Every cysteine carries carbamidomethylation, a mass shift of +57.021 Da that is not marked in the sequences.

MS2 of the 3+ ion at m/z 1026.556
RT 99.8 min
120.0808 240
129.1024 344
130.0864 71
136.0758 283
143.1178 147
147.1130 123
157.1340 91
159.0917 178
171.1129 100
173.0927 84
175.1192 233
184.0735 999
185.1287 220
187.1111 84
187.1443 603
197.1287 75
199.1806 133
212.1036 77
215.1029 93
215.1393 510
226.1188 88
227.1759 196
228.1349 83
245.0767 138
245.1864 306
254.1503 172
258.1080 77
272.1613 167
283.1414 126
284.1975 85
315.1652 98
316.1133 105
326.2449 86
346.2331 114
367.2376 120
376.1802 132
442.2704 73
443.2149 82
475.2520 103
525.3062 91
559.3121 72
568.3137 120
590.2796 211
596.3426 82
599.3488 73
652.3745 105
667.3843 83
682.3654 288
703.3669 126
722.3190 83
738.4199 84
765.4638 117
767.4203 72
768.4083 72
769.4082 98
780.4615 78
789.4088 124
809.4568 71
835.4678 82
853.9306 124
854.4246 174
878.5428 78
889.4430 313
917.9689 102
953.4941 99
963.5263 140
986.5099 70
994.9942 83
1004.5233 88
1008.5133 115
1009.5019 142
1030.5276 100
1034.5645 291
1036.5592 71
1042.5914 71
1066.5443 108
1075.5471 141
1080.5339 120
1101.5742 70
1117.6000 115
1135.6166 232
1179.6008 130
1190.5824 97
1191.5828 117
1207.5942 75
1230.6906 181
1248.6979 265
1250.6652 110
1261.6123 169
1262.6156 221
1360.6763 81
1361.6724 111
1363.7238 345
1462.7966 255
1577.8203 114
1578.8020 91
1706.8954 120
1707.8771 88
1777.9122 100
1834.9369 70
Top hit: LAVSEVVHQATLDVDEAGATAAAATGIGITLL (0.90)
Modified residues: none | Theoretical neutral mass: 3076.6292 Da | Cleavages seen: 17 of 31 | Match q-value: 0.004 | Source protein: Thyroxine-binding globulin (LOC127375470, A0A8P4KNY5) | Organism: Dicentrarchus labrax | Observed mass: 3076.646 Da | Residues the ladder does not order: L1-A2, S4-V6, V7-H8, T20-I29
Assignments: 245.1864 [y2]; 346.2331 [y3]; 185.1287 [b2]; 284.1975 [b3]; 599.3488 [b6]; 835.4678 [b8]; 963.5263 [b9]; 1034.5645 [b10]; 1135.6166 [b11]; 568.3137 [b11^2]; 1248.6979 [b12]; 1363.7238 [b13]; 682.3654 [b13^2]; 1462.7966 [b14]; 1577.8203 [b15]; 789.4088 [b15^2]; 853.9306 [b16^2]; 1777.9122 [b17]; 889.4430 [b17^2]; 1834.9369 [b18]; 917.9689 [b18^2]; 953.4941 [b19^2]; 227.1759 [y2-H2O]; 1117.6000 [b11-H2O]; 559.3121 [b11-H2O^2]; 1230.6906 [b12-H2O]; 994.9942 [b20-H2O^2]; 1030.5276 [b21-H2O^2]; 1066.5443 [b22-NH3^2]; 1101.5742 [b23-H2O^2]; 157.1340 [a2]; 228.1349 [int GIG]; 254.1503 [int TGI-H2O]; 258.1080 [int EAG]; 272.1613 [int TGI]; 315.1652 [int ATAA]; 316.1133 [int DEA]; 443.2149 [int LDVD]; 854.4246 [b16^2 M+1]

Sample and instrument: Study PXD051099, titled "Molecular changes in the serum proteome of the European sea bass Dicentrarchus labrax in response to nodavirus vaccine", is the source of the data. Taxon: Dicentrarchus labrax. Recorded for this sample: material: blood serum. The peptides result from digestion with trypsin. Spectrometer: Orbitrap Exploris 480.